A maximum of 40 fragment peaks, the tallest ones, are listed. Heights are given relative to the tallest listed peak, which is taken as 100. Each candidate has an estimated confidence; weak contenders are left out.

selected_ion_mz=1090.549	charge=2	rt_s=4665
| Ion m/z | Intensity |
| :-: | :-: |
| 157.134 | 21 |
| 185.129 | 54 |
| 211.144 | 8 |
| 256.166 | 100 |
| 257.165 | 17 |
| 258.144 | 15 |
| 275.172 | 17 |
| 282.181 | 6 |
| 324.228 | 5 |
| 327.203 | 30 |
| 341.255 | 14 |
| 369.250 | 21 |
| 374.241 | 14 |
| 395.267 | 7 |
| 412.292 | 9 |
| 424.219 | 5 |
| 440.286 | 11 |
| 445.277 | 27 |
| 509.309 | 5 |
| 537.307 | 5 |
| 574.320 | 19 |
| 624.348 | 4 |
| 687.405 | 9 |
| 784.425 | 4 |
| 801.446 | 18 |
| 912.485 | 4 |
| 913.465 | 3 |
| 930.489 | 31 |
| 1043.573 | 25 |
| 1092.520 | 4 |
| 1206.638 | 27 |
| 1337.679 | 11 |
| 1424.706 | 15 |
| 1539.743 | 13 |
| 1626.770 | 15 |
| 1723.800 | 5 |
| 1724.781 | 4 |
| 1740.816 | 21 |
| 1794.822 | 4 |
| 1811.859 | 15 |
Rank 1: ALALANSDSMYIENLEAVQK
Assignment confidence: 99%
PTMs: none | Chemical formula: C94H154N24O33S | Calculated mass: 2179.0831 Da | Share of listed intensity explained: 85% | Source protein: Steroid hormone receptor ERR2 (Esrrb, Q61539) | Location: 346-365
Fragment matches:
b(3) 256.17
b(2) 185.13
y(8) 930.49
y(10) 1206.64
y(4) 445.28
y(9) 1043.57
b(4) 369.25
a(2) 157.13
y(15) 1740.82
y(5) 574.32
y(7) 801.45
y(2) 275.17
y(12) 1424.71
y(16) 1811.86
y(14) 1626.77
y(2)-NH3 258.14
a(4) 341.26
y(3) 374.24
y(13) 1539.74
b(5) 440.29
y(11) 1337.68
y(6) 687.41
a(5) 412.29
y(15)-NH3 1723.80
b(6)-NH3 537.31
y(16)-NH3 1794.82
y(7)-NH3 784.43
y(8)-H2O 912.49
y(8)-NH3 913.47

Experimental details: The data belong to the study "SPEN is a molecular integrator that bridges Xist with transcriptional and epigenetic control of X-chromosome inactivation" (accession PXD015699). Sample source (organism): Mus musculus. Sample details: material: nuclear extract; extract: GFP-trap immunoprecipitate. The protease used was trypsin. Instrument: Q Exactive HF-X; fragmentation: HCD.